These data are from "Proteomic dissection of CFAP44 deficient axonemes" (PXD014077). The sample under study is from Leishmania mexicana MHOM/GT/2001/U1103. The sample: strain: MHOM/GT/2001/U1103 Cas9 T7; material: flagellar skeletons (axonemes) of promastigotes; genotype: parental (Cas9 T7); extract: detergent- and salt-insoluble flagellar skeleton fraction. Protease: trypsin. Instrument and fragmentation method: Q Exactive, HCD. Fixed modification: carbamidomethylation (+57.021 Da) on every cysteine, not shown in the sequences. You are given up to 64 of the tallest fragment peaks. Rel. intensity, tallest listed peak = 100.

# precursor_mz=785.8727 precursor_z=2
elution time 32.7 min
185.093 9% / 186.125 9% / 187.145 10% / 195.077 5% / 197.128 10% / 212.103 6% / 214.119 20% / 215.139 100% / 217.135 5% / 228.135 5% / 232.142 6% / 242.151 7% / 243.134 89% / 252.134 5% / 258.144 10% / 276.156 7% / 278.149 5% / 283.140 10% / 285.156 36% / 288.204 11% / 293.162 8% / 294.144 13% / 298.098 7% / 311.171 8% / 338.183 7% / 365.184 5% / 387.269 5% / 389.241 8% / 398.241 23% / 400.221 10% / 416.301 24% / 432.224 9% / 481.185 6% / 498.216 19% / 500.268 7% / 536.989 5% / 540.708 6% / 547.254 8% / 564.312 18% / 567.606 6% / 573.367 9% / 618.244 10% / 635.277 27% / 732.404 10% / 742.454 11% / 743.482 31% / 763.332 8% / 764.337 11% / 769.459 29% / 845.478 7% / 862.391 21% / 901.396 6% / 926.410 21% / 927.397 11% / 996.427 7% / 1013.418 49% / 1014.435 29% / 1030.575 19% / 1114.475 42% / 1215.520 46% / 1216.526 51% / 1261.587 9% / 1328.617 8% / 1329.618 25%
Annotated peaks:
| m/z | ion |
|---|---|
| 338.18 | y2 |
| 498.22 | y3 |
| 635.28 | y4 |
| 763.33 | y5 |
| 926.41 | y6 |
| 1013.42 | y7 |
| 1114.48 | y8 |
| 1215.52 | y9 |
| 1328.62 | y10 |
| 243.13 | b2 |
| 481.19 | y3-NH3 |
| 618.24 | y4-NH3 |
| 1216.53 | b10-NH3 |
| 215.14 | a2 |
| 298.10 | int. HC |
Matches:
  IEITTSYQHCYR (0.99)
Modified residues: only the fixed ones
Formula: C68H103N19O22S
Monoisotopic mass: 1569.7246 Da
Explained intensity: 46%
Bonds covered: 9 of 11
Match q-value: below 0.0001
Neutral mass: 1569.731 Da
Residues whose order the peaks leave open: I1-E2, Y11-R12